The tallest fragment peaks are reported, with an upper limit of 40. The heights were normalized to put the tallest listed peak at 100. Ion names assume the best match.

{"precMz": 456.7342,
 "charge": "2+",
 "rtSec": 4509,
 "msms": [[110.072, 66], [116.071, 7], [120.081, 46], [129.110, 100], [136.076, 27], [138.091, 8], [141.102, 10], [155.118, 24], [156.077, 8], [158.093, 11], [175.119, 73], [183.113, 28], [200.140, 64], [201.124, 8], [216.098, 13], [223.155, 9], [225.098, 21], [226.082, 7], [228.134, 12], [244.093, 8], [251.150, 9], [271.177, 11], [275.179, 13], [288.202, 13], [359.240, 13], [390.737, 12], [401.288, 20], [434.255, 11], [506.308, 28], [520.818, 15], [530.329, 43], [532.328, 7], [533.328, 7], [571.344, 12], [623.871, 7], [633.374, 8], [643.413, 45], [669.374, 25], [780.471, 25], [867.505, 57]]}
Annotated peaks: y1 at 175.119, immonium F at 120.081, y4 at 506.308, immonium Y at 136.076, y5 at 669.374, y2 at 288.202, a2 at 216.098, y3 at 359.240, y2-NH3 at 271.177, y1-NH3 at 158.093, b2 at 244.093, b2-H2O at 226.082
Putative peptide: NEYFALR
Confidence: high
Modifications: none
Formula: C42H61N11O12
Mass error: +4.1 ppm
Backbone bonds with an ion: 5 of 6
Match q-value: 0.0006
Organism: Homo sapiens
Measured neutral mass: 911.454 Da

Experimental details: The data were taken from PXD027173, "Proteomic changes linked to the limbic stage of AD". Species sampled: Homo sapiens. Conditions of this sample: material: brain tissue, entorhinal cortex; clinical group: Alzheimer's disease (Braak stage III-IV); extract: NAS-d3 chemical acetylation, unenriched peptides (global proteome and acetylome). Proteins were proteolysed with trypsin. Spectra were acquired by HCD fragmentation; the instrument was Q Exactive HF.